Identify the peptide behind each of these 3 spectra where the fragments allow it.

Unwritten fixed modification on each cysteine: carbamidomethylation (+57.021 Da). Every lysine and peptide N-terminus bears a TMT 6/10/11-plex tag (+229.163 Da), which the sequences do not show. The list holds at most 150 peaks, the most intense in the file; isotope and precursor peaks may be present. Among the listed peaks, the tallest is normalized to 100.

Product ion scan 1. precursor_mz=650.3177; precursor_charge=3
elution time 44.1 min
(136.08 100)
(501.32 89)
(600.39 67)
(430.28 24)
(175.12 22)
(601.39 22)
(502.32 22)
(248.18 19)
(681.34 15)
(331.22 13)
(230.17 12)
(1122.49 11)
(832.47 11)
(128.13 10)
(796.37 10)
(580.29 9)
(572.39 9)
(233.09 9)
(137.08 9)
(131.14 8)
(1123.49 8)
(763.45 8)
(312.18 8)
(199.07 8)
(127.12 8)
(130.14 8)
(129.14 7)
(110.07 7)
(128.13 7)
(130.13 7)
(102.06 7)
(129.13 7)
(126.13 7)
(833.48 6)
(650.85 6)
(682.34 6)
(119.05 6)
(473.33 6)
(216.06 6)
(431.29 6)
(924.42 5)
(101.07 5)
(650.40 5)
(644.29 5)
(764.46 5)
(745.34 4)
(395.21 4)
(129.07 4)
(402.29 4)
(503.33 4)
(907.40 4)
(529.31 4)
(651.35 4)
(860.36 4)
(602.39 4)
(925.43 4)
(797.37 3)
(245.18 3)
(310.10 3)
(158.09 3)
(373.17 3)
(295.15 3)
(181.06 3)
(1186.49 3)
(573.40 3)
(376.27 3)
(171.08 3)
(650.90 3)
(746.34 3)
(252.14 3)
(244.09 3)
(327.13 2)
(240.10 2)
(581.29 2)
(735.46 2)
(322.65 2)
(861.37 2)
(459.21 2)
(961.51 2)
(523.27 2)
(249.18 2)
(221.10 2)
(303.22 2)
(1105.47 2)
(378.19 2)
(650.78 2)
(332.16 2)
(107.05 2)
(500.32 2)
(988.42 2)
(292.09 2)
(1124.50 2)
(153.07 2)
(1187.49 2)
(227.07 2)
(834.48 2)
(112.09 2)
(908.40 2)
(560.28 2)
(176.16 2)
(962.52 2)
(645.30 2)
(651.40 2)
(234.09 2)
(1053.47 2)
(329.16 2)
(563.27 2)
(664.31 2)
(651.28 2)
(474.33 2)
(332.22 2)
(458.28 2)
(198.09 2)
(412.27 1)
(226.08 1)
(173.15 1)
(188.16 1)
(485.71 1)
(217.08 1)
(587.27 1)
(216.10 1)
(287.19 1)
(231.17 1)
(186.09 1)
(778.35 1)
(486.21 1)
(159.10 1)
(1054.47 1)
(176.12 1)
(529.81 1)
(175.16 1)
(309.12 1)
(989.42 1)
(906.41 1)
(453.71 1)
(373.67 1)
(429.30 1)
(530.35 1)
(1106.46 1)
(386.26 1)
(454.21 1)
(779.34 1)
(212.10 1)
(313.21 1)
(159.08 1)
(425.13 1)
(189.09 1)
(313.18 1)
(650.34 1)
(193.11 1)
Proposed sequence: TVAVYS(-18.01)EQDTGQM(+15.99)HR
Certainty: 80%
Other contenders: TVAVYSE(-18.01)QDTGQM(+15.99)HR - 5%
The fragments leave the site open.
Peak assignments for the first candidate: 175.12 (y1); 312.18 (y2); 459.21 (y3); 587.27 (y4); 644.29 (y5); 322.65 (y5^2); 745.34 (y6); 373.17 (y6^2); 860.36 (y7); 988.42 (y8); 1186.49 (y10); 331.22 (b1); 430.28 (b2); 501.32 (b3); 600.39 (b4); 763.45 (b5); 832.47 (b6); 961.51 (b7); 158.09 (y1-NH3); 295.15 (y2-NH3); 395.21 (y3-CH4SO); 523.27 (y4-CH4SO); 580.29 (y5-CH4SO); 681.34 (y6-CH4SO); 796.37 (y7-CH4SO); 924.42 (y8-CH4SO); 485.71 (y8-H2O^2); 486.21 (y8-NH3^2); 1053.47 (y9-CH4SO); 1122.49 (y10-CH4SO); 412.27 (b2-H2O); 303.22 (a1); 402.29 (a2); 473.33 (a3); 572.39 (a4); 735.46 (a5); 159.08 (internal TG); 171.08 (internal S(-18.01)E-CO); 181.06 (internal S(-18.01)E-H2O); 186.09 (internal GQ); 189.09 (internal DT-CO); 199.07 (internal S(-18.01)E); 216.10 (internal QD-CO); 217.08 (internal DT); 233.09 (internal YS(-18.01)); 244.09 (internal QD); 309.12 (internal S(-18.01)EQ-H2O); 327.13 (internal S(-18.01)EQ); 332.16 (internal VYS(-18.01)); 101.07 (imm Q); 102.06 (imm E); 110.07 (imm H); 112.09 (imm R-NH3); 136.08 (imm Y); 230.17 (cleaved tag); 126.13 (tag reporter); 127.12 (tag reporter); 128.13 (tag reporter); 128.13 (tag reporter); 129.13 (tag reporter); 129.14 (tag reporter); 130.13 (tag reporter); 130.14 (tag reporter); 131.14 (tag reporter); 137.08 (imm Y iso1); 176.12 (y1 iso1); 231.17 (cleaved tag iso1); 234.09 (internal YS(-18.01) iso1); 313.18 (y2 iso1); 332.22 (b1 iso1); 373.67 (y6^2 iso1); 431.29 (b2 iso1); 474.33 (a3 iso1); 502.32 (b3 iso1); 503.33 (b3 iso2); 573.40 (a4 iso1); 581.29 (y5-CH4SO iso1); 601.39 (b4 iso1); 602.39 (b4 iso2); 645.30 (y5 iso1); 682.34 (y6-CH4SO iso1); 746.34 (y6 iso1); 764.46 (b5 iso1); 797.37 (y7-CH4SO iso1); 833.48 (b6 iso1); 834.48 (b6 iso2); 861.37 (y7 iso1); 925.43 (y8-CH4SO iso1); 962.52 (b7 iso1); 989.42 (y8 iso1); 1054.47 (y9-CH4SO iso1); 1123.49 (y10-CH4SO iso1); 1124.50 (y10-CH4SO iso2); 1187.49 (y10 iso1)

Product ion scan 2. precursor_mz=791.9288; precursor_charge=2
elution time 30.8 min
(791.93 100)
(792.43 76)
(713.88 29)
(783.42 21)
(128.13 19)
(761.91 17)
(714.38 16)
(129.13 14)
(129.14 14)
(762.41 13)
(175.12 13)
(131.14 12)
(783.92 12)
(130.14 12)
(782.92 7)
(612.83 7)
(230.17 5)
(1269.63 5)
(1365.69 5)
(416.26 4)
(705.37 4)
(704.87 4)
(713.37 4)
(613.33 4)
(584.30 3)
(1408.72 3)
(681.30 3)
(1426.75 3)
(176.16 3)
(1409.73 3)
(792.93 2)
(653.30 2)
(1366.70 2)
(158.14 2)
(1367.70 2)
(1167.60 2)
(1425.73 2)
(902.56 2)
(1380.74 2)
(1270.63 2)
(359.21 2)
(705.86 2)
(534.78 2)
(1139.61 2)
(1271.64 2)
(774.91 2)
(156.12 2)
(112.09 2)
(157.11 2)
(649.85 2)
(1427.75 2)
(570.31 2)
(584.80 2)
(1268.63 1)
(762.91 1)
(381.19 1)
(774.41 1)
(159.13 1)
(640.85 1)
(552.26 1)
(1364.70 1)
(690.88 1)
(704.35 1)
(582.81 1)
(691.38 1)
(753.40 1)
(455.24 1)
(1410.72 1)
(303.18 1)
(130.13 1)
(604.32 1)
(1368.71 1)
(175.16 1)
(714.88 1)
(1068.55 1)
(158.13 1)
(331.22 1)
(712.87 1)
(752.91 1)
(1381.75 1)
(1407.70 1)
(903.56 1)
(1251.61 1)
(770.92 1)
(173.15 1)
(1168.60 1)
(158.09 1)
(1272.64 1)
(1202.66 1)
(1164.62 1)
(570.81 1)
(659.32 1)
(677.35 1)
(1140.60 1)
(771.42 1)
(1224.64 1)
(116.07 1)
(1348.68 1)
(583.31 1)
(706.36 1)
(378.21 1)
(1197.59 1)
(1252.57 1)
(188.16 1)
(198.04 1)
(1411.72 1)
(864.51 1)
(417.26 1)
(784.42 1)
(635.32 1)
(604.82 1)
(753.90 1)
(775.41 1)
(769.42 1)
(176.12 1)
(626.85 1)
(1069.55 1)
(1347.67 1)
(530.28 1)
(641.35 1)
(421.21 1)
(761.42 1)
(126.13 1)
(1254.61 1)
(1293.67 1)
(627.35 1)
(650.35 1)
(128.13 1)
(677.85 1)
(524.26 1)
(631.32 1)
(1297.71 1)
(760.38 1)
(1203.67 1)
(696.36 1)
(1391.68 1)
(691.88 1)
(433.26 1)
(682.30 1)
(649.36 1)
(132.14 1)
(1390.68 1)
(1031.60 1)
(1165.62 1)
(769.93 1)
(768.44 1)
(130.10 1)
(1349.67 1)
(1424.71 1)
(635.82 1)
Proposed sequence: EGNEKEIQR, carrying a sodium ion in place of a proton (+21.982 Da) at an undetermined site
Certainty: 90%
Peak assignments: 175.12 (y1); 303.18 (y2); 416.26 (y3); 902.56 (y5); 612.83 (y8^2); 359.21 (b1); 530.28 (b3); 681.30 (b4); 1167.60 (b6); 584.30 (b6^2); 640.85 (b7^2); 704.87 (b8^2); 157.11 (y1-H2O); 158.09 (y1-NH3); 604.32 (y8-NH3^2); 696.36 (b8-NH3^2); 331.22 (a1); 653.30 (a4); 1139.61 (a6); 782.92 (prec-H2O^2); 783.42 (prec-NH3^2); 791.93 (prec^2); 112.09 (imm R-NH3); 230.17 (cleaved tag); 126.13 (tag reporter); 128.13 (tag reporter); 128.13 (tag reporter); 129.13 (tag reporter); 129.14 (tag reporter); 130.13 (tag reporter); 130.14 (tag reporter); 131.14 (tag reporter); 132.14 (tag reporter iso1); 176.12 (y1 iso1); 417.26 (y3 iso1); 584.80 (b6^2 iso1); 604.82 (y8-NH3^2 iso1); 613.33 (y8^2 iso1); 641.35 (b7^2 iso1); 682.30 (b4 iso1); 705.37 (b8^2 iso1); 705.86 (b8^2 iso2); 706.36 (b8^2 iso3); 783.92 (prec-NH3^2 iso1); 784.42 (prec-NH3^2 iso2); 792.43 (prec^2 iso1); 792.93 (prec^2 iso2); 903.56 (y5 iso1); 1140.60 (a6 iso1); 1168.60 (b6 iso1)

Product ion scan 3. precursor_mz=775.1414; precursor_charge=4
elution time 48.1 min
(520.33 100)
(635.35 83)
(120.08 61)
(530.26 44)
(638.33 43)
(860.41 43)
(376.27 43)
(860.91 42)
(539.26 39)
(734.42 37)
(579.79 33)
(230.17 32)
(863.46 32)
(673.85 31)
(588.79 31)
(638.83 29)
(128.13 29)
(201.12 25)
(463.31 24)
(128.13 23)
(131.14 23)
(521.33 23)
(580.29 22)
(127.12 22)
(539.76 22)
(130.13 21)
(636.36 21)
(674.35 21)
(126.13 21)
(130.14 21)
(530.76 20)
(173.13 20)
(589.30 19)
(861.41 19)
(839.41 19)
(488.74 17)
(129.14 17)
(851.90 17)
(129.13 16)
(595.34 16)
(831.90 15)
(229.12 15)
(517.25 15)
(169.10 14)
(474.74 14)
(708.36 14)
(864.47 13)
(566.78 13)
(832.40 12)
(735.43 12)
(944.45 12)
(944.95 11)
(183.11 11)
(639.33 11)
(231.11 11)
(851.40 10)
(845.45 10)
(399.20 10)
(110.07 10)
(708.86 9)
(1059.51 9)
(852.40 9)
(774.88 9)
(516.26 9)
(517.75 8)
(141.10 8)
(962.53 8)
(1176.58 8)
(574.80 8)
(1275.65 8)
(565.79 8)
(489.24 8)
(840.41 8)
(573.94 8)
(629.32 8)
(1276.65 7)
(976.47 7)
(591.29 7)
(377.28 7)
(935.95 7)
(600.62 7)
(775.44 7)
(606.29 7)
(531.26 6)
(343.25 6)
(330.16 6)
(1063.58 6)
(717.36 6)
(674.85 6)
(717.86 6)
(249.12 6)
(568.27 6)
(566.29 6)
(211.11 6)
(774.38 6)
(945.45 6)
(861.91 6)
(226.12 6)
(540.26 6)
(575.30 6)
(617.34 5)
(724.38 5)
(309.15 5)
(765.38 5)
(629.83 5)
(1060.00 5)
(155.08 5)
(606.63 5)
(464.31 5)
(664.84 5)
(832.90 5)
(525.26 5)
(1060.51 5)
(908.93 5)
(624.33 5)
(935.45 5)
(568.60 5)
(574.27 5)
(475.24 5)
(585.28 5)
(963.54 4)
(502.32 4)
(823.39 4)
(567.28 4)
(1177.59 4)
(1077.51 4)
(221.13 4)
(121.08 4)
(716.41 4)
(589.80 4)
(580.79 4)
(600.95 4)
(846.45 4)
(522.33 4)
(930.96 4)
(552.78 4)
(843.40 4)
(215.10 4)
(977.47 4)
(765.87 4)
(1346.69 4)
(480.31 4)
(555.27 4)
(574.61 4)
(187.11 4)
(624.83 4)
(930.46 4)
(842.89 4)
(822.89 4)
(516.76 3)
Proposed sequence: LHDEDHTVVASNN(+0.98)GPAFTVEVDGSK
Certainty: 85%
Other contenders: LHDEDHTVVASN(+0.98)NGPAFTVEVDGSK - 15%
The fragments leave the site open.
Mods: deamidation on N13
Peak assignments for the first candidate: 376.27 (y1); 463.31 (y2); 520.33 (y3); 635.35 (y4); 734.42 (y5); 863.46 (y6); 962.53 (y7); 1063.58 (y8); 343.25 (b1); 480.31 (b2); 595.34 (b3); 724.38 (b4); 839.41 (b5); 976.47 (b6); 488.74 (b6^2); 1077.51 (b7); 539.26 (b7^2); 1176.58 (b8); 588.79 (b8^2); 1275.65 (b9); 638.33 (b9^2); 1346.69 (b10); 673.85 (b10^2); 717.36 (b11^2); 831.90 (b13^2); 860.41 (b14^2); 573.94 (b14^3); 908.93 (b15^2); 606.29 (b15^3); 944.45 (b16^2); 502.32 (y3-H2O); 617.34 (y4-H2O); 716.41 (y5-H2O); 845.45 (y6-H2O); 1059.51 (b7-H2O); 530.26 (b7-H2O^2); 579.79 (b8-H2O^2); 629.32 (b9-H2O^2); 664.84 (b10-H2O^2); 708.36 (b11-H2O^2); 765.38 (b12-H2O^2); 822.89 (b13-H2O^2); 851.40 (b14-H2O^2); 851.90 (b14-NH3^2); 935.45 (b16-H2O^2); 935.95 (b16-NH3^2); 141.10 (internal PA-CO); 155.08 (internal GP); 169.10 (internal PA); 173.13 (internal TV-CO); 183.11 (internal TV-H2O); 187.11 (internal VD-CO); 201.12 (internal TV); 211.11 (internal VE-H2O); 215.10 (internal VD); 221.13 (internal FT-CO); 226.12 (internal GPA); 229.12 (internal VE); 231.11 (internal FT-H2O); 249.12 (internal FT); 330.16 (internal TVE); 110.07 (imm H); 120.08 (imm F); 230.17 (cleaved tag); 126.13 (tag reporter); 127.12 (tag reporter); 128.13 (tag reporter); 128.13 (tag reporter); 129.13 (tag reporter); 129.14 (tag reporter); 130.13 (tag reporter); 130.14 (tag reporter); 131.14 (tag reporter); 121.08 (imm F iso1); 377.28 (y1 iso1); 464.31 (y2 iso1); 489.24 (b6^2 iso1); 521.33 (y3 iso1); 522.33 (y3 iso2); 530.76 (b7-H2O^2 iso1); 531.26 (b7-H2O^2 iso2); 539.76 (b7^2 iso1); 540.26 (b7^2 iso2); 574.27 (b14^3 iso1); 574.61 (b14^3 iso2); 580.29 (b8-H2O^2 iso1); 580.79 (b8-H2O^2 iso2); 589.30 (b8^2 iso1); 589.80 (b8^2 iso2); 606.63 (b15^3 iso1); 629.83 (b9-H2O^2 iso1); 636.36 (y4 iso1); 638.83 (b9^2 iso1); 639.33 (b9^2 iso2); 674.35 (b10^2 iso1); 674.85 (b10^2 iso2); 708.86 (b11-H2O^2 iso1); 717.86 (b11^2 iso1); 735.43 (y5 iso1); 823.39 (b13-H2O^2 iso1); 832.40 (b13^2 iso1); 832.90 (b13^2 iso2); 840.41 (b5 iso1); 846.45 (y6-H2O iso1); 852.40 (b14-NH3^2 iso1); 860.91 (b14^2 iso1); 861.41 (b14^2 iso2); 861.91 (b14^2 iso3); 864.47 (y6 iso1); 944.95 (b16^2 iso1); 945.45 (b16^2 iso2); 963.54 (y7 iso1); 977.47 (b6 iso1); 1060.51 (b7-H2O iso1); 1177.59 (b8 iso1); 1276.65 (b9 iso1)

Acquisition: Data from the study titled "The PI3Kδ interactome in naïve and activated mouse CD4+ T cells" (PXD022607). The sample comes from Mus musculus. Proteins were proteolysed with trypsin. The peptide ions were fragmented by HCD; the mass spectrometer was Q Exactive Plus.